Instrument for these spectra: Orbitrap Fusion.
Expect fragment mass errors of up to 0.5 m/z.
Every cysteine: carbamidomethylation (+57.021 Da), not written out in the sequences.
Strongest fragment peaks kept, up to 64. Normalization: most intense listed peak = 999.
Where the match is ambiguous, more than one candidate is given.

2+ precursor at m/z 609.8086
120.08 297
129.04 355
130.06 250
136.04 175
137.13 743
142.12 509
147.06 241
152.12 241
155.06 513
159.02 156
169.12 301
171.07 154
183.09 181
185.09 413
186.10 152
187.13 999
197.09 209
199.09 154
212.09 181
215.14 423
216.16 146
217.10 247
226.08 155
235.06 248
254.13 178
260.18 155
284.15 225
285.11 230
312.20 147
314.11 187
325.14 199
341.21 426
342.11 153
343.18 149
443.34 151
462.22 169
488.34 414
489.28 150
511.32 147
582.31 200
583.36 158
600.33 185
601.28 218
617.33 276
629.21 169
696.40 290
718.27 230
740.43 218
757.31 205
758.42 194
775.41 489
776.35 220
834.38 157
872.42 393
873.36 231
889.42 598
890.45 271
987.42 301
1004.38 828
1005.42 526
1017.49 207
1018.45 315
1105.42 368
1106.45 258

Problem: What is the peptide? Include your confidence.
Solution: LTDNGTEFSVK(+8.01) (0.99)

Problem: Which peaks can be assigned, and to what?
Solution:
y1: 155.06
y2: 254.13
y3: 341.21
y4: 488.34
y5: 617.33
y6: 718.27
y7: 775.41
y8: 889.42
y9: 1004.38
y10: 1105.42
b2: 215.14
y1-H2O: 137.13
y5-NH3: 600.33
y8-NH3: 872.42
b2-H2O: 197.09
b3-H2O: 312.20
a2: 187.13
immonium F: 120.08
y4 M+1: 489.28
y7 M+1: 776.35
y8-NH3 M+1: 873.36
y8 M+1: 890.45
y9 M+1: 1005.42
y10 M+1: 1106.45

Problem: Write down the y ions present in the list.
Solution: y1, y2, y3, y4, y5, y6, y7, y8, y9 and y10.

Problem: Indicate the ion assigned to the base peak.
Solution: The signal at m/z 187.13 is annotated a2: the first 2 residues (LT), charge 1+, minus CO.